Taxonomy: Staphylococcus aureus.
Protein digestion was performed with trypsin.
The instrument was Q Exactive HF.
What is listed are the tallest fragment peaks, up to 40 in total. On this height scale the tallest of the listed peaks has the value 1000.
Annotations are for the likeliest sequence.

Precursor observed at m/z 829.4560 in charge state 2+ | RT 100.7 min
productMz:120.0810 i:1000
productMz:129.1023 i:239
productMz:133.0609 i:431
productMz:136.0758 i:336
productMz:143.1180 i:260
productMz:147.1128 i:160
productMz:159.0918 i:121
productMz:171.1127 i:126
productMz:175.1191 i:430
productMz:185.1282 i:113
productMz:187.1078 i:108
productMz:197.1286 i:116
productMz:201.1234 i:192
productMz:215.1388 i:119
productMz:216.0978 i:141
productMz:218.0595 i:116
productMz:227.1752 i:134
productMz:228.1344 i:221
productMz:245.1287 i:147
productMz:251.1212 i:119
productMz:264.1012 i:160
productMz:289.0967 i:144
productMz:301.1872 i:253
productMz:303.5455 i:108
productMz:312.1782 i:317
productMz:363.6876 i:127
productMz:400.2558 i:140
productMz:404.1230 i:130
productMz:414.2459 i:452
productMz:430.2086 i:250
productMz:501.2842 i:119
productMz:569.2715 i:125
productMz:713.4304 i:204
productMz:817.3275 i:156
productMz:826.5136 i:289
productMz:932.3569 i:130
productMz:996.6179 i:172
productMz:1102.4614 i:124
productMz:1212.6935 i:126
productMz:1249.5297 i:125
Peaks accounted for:
175.1191 → y1
414.2459 → y4
713.4304 → y7
826.5136 → y8
996.6179 → y10
1212.6935 → y12
228.1344 → GLG internal
Best match: AGLGM[+15.9949]TDGILSLVPAAR
Assignment confidence: 90%
Modified residues: oxidation on M5; Molecular formula: C71H124N20O23S; Matched intensity: 23%; Backbone bonds with an ion: 6 of 16; Source protein: Uracil phosphoribosyltransferase (upp, P67395); Location: 80-96; Species: Staphylococcus aureus; Precursor neutral mass: 1656.897 Da